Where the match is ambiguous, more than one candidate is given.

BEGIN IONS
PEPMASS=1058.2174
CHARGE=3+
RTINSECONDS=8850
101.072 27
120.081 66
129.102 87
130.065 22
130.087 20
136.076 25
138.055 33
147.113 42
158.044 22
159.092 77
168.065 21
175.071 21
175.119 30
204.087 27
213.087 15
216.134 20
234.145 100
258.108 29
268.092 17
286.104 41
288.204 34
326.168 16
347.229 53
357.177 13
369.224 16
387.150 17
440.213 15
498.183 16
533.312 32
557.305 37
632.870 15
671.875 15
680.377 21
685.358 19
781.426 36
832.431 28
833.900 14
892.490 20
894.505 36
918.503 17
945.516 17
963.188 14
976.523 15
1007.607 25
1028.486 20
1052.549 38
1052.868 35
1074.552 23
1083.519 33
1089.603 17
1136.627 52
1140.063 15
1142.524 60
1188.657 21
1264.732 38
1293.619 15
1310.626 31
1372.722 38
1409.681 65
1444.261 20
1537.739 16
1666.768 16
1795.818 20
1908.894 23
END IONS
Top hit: [+27.9949]-EQPDLNFRNPAVQEEIKEIITFWLSK (prob. 70%); other (prob. 30%)
Neutral mass: 3171.630 Da
Fragment assignments:
101.072  Imm-Q
120.081  Imm-F
129.102  y1-H2O
130.087  y1-NH3
147.113  y1
158.044  b1
159.092  Imm-W
213.087  int(PD)
216.134  y2-H2O
234.145  y2
258.108  a2
268.092  b2-H2O
286.104  b2
326.168  int(PDL)
347.229  y3
357.177  int(VQE)
387.150  int(QEE)
440.213  int(PDLN)
498.183  b4
533.312  y4
632.870  y10++
680.377  y5
781.426  y6
833.900  b14++
894.505  y7
963.188  y24+++
1007.607  y8
1028.486  b8
1052.549  precursor-NH3+++
1083.519  b18++
1136.627  y9
1140.063  b19++
1142.524  b9
1264.732  y10
1310.626  b11
1409.681  b12
1444.261  y24++
1537.739  b13
1666.768  b14
1795.818  b15
1908.894  b16

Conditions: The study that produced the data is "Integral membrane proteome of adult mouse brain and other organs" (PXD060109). This one is from Mus musculus. Recorded for this sample: genotype: wild type; material: kidney; extract: integral membrane fraction (carbonate-extracted); time: adult. Proteolysis was carried out with trypsin.